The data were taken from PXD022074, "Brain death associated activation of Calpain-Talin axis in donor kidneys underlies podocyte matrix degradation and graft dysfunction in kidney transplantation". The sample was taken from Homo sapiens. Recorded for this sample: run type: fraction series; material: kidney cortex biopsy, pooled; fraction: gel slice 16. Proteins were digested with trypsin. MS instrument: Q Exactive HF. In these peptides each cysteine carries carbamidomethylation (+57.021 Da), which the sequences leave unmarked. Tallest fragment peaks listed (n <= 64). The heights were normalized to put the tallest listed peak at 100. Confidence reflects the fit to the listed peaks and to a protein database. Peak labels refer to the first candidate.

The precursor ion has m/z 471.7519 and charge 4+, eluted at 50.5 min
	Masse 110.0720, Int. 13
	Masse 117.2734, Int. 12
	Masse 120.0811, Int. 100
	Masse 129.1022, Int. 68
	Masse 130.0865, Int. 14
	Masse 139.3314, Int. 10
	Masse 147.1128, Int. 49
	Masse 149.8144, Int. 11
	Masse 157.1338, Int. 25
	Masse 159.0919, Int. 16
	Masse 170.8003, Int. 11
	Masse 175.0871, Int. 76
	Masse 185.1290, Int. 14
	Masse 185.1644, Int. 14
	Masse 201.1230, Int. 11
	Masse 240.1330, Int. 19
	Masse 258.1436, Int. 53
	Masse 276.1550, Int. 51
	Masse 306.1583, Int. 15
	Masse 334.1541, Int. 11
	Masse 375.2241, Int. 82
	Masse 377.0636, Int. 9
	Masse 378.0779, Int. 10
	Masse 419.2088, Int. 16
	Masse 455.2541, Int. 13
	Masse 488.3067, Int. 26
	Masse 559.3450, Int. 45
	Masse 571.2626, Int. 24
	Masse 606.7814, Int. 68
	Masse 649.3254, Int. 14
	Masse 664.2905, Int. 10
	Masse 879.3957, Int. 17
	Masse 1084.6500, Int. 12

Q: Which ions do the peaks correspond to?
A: immonium F = 120.0811, y3 = 375.2241, y1-H2O = 129.1022, b9^2 = 606.7814, y2-H2O = 258.1436, y2 = 276.1550, y1 = 147.1128, y5 = 559.3450, y4 = 488.3067, int(AI-CO) = 157.1338, b8^2 = 571.2626, immonium W = 159.0919, a2 = 306.1583, y1-NH3 = 130.0865, int(AI) = 185.1290, immonium H = 110.0720, b2 = 334.1541

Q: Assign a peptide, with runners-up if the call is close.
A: FWKEHHFEAIALVEK (prob. 99%)